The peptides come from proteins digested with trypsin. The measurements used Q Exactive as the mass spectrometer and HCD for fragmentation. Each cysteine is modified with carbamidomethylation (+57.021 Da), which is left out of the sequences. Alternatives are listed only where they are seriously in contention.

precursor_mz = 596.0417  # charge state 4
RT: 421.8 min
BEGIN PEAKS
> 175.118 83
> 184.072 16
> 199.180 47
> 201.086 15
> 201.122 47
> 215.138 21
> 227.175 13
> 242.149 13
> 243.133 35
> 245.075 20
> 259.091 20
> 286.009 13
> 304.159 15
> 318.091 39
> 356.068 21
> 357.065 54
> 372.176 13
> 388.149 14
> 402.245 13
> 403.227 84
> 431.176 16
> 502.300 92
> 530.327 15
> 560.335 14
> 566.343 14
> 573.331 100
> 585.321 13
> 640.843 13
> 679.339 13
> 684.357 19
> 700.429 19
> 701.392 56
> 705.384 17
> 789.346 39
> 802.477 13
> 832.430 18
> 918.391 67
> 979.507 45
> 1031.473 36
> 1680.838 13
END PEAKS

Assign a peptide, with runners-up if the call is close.
ERGPAYDELIEEFMQAVVER (prob. 99%)

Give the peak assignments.
y5+ (573.331), y4+ (502.300), y3+ (403.227), y1+ (175.118), b8+ (918.391), y6+ (701.392), int LI-CO (199.180), y8+ (979.507), b7+ (789.346), b9+ (1031.473), int EL (243.133), int EL-CO (215.138), int DE (245.075), int EE (259.091), y6-NH3+ (684.357), y7+ (832.430), y2+ (304.159), int IEE (372.176), int LI (227.175)

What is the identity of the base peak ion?
Ion y5+ is the peak at m/z 573.331: the last 5 residues (AVVER), charge 1+.

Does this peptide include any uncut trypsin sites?
The chain stayed uncut after R2, which makes 1.

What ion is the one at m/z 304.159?
m/z 304.159 is identified as y2+, representing the last 2 residues (ER), charge 1+.